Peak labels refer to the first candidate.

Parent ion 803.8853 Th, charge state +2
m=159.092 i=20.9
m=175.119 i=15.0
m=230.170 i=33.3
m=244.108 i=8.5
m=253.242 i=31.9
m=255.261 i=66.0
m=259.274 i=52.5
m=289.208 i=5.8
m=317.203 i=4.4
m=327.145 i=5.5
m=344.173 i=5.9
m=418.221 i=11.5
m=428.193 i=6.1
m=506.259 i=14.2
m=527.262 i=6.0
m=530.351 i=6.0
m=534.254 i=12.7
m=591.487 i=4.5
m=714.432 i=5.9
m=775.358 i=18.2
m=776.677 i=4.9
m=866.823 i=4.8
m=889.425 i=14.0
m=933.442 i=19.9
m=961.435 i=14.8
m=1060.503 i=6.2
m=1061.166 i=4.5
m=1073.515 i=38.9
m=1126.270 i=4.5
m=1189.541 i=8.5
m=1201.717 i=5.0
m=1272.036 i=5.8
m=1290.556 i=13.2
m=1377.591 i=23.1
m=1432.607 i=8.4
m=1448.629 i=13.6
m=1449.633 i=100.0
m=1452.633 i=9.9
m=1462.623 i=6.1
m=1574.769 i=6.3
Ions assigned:
175.119	y1
418.221	y3
889.425	y7
1073.515	y9
1290.556	y11
317.203	b1
534.254	b3
775.358	b6
961.435	b7
1060.503	b8
1189.541	b9
344.173	y2-NH3
289.208	a1
506.259	a3
933.442	a7
428.193	int. PSGW
527.262	int. PSGWV
159.092	imm W
230.170	cleaved tag
Best hit: [TMT6plex]-SGC[Carbamidomethyl]PSGWVEGWR [confident]
Calculated monoisotopic mass: 1605.7561 Da
Precursor mass error: -0.0 ppm
Intensity explained: 42%
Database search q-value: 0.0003
Order not shown by the fragments: G2-C3, P4-S5, G10-W11

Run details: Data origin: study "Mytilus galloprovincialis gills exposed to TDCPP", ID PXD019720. The sample derives from Mytilus galloprovincialis. Recorded for this sample: run type: fraction series; material: gills; mixed conditions: control, solvent control (acetone) and TDCPP 10 µg/L at 7 and 28 days; extract: high pH reversed-phase peptide fraction; fraction: fraction 6. Digest: trypsin. MS instrument: LTQ Orbitrap Elite.